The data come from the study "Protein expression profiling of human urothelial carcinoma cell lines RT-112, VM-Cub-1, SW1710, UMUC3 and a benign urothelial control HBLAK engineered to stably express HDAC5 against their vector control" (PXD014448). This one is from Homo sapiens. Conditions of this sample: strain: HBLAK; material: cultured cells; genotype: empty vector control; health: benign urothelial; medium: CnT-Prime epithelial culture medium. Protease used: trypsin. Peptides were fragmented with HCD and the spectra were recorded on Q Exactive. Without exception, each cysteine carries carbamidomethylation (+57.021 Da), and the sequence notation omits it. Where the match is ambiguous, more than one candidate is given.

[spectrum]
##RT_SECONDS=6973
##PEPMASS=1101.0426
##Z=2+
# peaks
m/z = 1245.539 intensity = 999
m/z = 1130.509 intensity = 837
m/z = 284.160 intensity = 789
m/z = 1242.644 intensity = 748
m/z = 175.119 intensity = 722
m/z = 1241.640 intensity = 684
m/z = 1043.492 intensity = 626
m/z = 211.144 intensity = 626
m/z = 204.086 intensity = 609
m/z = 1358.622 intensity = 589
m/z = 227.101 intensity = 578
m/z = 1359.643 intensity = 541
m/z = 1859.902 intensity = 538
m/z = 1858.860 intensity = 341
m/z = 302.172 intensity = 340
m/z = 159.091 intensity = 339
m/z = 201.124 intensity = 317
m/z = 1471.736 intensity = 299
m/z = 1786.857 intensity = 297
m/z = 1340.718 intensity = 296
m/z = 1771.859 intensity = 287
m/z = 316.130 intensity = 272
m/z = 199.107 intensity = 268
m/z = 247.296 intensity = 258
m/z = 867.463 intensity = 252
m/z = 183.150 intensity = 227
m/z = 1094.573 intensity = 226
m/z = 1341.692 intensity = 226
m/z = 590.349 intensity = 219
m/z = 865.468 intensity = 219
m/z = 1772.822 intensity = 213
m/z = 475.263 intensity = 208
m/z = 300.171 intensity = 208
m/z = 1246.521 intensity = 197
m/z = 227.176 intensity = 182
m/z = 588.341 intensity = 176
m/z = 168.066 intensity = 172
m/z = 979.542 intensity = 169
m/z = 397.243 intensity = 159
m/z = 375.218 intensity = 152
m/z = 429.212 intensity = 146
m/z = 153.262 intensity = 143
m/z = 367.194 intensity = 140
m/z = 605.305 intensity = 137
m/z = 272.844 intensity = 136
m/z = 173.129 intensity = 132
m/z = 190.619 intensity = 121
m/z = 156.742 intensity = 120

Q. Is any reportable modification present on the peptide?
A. Yes. On the peptide: deamidation on N9.

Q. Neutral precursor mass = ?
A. 2200.071 Da; that is (m/z − 1.00728) times 2.

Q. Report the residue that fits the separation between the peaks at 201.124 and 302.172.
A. It works out to 101.048, which fits threonine (T) (residue mass 101.048).

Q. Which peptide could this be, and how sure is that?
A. TVTIWEIIN(deam)SEYFTAEQR (confidence 0.99)

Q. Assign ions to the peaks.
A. 175.119 y1; 1043.492 y8; 1130.509 y9; 1245.539 y10; 1358.622 y11; 201.124 b2; 302.172 b3; 284.160 b3-18; 397.243 b4-18; 173.129 a2; 429.212 int(IWE); 159.091 imm W